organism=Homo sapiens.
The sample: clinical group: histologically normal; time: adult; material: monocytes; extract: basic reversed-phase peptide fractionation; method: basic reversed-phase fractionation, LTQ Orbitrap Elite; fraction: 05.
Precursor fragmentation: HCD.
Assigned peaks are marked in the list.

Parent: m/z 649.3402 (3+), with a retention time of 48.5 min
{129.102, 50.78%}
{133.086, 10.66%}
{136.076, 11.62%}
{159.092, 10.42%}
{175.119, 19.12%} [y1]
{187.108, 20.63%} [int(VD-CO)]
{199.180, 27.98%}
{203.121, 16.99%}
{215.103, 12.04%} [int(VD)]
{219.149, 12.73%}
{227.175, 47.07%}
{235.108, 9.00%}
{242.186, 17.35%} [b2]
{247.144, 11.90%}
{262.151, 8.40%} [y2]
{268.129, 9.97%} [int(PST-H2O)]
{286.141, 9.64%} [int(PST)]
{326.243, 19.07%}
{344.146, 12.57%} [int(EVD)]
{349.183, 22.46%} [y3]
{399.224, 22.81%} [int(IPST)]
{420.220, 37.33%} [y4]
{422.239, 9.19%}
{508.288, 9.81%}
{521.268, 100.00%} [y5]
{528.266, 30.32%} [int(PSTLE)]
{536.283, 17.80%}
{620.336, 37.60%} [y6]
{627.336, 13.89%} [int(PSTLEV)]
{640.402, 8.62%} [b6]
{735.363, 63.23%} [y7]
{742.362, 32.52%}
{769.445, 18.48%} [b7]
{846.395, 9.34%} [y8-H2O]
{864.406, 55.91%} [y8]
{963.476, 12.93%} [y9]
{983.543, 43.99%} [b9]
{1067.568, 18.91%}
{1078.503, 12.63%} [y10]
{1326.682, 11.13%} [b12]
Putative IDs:
  KIPSTLEVDVEDVTASSR - 0.99
Modifications: none; Protein match: Protein THEMIS2 (THEMIS2, Q5TEJ8); Precursor neutral mass: 1944.999 Da